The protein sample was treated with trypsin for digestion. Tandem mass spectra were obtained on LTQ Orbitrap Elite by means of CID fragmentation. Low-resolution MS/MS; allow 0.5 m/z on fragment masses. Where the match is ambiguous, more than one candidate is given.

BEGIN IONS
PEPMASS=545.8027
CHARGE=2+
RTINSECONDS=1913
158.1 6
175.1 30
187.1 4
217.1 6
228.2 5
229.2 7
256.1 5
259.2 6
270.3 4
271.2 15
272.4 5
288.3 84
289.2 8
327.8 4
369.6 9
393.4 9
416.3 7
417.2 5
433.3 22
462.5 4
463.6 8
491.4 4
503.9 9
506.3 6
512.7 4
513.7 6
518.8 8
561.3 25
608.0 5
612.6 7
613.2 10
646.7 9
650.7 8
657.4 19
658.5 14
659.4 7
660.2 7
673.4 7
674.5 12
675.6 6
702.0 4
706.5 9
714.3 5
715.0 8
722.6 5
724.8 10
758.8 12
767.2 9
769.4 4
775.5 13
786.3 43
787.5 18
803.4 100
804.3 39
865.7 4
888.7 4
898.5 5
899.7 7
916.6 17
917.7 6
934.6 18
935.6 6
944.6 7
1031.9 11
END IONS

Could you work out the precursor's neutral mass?
From (m/z − 1.00728) × 2 we get 1089.591 Da.

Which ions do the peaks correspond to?
175.1 -> y1 +R, 288.3 -> y2 +L, 658.5 -> y5 +QLE, 787.5 -> y6 +E, 934.6 -> y7 +F, 433.3 -> b3 +RFE, 561.3 -> b4 +Q, 674.5 -> b5 +L, 803.4 -> b6 +E, 916.6 -> b7 +L, 158.1 -> y1-NH3, 270.3 -> y2-H2O, 271.2 -> y2-NH3, 769.4 -> y6-H2O, 416.3 -> b3-NH3, 657.4 -> b5-NH3, 898.5 -> b7-H2O, 659.4 -> y5 M+1, 675.6 -> b5 M+1, 804.3 -> b6 M+1, 917.7 -> b7 M+1, 935.6 -> y7 M+1

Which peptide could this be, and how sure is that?
RFEQLELR
Conf.: secure, 99%

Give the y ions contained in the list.
y1, y2, y5, y6 and y7.